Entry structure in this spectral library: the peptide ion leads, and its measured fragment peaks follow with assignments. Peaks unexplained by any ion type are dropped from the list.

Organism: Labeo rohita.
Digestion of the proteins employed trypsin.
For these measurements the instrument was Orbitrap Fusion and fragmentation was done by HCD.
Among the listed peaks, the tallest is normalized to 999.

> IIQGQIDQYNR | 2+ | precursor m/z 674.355
<peaks>
101.07 / 169 (immonium Q)
136.07 / 198 (immonium Y)
175.12 / 179 (y1)
186.09 / 122 (internal QG)
199.18 / 731 (a2)
227.17 / 207 (b2)
242.15 / 119 (internal IQ)
314.14 / 113 (internal QGQ)
452.22 / 155 (y3)
552.26 / 410 (y9-18^2+)
580.28 / 328 (y4)
695.31 / 505 (y5)
808.39 / 367 (y6)
936.45 / 115 (y7)
993.47 / 999 (y8)
1104.51 / 298 (y9-17)
1121.53 / 650 (y9)
</peaks>
Certainty: 0.99

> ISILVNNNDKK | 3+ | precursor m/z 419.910
<peaks>
129.10 / 883 (y1-18)
130.09 / 198 (y1-17)
147.11 / 326 (y1)
173.13 / 999 (a2)
183.11 / 111 (b2-18)
201.12 / 573 (b2)
275.21 / 119 (y2)
314.21 / 106 (b3)
618.32 / 98 (y5)
732.36 / 301 (y6)
831.44 / 314 (y7)
944.52 / 243 (y8)
</peaks>
Certainty: 0.99

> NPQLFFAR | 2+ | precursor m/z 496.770
<peaks>
101.07 / 53 (immonium Q)
120.08 / 222 (immonium F)
158.09 / 129 (y1-17)
175.12 / 172 (y1)
184.11 / 87 (a2)
195.08 / 175 (b2-17)
198.12 / 59 (internal PQ-28)
212.10 / 61 (b2)
226.12 / 218 (internal PQ)
246.15 / 166 (y2)
323.13 / 182 (b3-17)
340.16 / 134 (b3)
376.20 / 58 (y3-17)
393.22 / 409 (y3)
431.23 / 131 (y7-17^2+)
439.75 / 328 (y7^2+)
540.29 / 725 (y4)
653.37 / 999 (y5)
764.40 / 250 (y6-17)
781.43 / 438 (y6)
</peaks>
Certainty: 0.99